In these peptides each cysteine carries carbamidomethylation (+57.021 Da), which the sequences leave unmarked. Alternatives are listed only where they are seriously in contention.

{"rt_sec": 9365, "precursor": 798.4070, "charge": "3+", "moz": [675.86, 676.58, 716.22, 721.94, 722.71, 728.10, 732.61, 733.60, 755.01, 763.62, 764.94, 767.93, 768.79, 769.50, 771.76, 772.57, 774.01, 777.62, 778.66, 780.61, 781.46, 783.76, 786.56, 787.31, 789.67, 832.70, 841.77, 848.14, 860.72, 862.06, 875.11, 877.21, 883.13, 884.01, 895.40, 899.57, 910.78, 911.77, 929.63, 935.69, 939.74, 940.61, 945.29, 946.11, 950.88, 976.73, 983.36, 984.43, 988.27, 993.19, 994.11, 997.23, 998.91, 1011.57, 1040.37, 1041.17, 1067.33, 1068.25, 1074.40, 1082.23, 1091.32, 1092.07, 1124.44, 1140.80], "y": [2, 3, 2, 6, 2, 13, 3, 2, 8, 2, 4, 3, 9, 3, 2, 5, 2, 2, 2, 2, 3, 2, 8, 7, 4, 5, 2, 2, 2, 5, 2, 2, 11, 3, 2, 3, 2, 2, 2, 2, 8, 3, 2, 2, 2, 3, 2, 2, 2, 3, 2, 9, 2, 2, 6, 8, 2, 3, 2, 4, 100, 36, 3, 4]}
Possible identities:
1. IVTSDLTEAIDNISHFEGYLR (very strong)
Elemental formula: C106H165N27O36
Precursor error: +3.4 ppm
Intensity explained: 39%
Fragment ions: y15 2+ (883.13) | y16 2+ +L (939.74) | y17 2+ +D (997.23) | y19 2+ +TS (1091.32) | b14-H2O 2+ or y19 3+ (728.10)

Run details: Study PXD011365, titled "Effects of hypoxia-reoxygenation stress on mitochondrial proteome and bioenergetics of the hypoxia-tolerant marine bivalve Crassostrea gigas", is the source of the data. Biological source: Magallana gigas. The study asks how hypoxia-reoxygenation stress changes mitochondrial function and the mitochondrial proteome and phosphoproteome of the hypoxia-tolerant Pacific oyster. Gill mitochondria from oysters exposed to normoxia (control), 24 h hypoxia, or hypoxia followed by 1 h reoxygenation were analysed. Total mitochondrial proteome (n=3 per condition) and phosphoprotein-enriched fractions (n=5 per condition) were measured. Sample details: material: gill mitochondria; extract: phosphoprotein-enriched mitochondrial proteins. Proteolysis was carried out with trypsin. Ions fragmented via CID. Expect fragment mass errors of up to 0.5 m/z.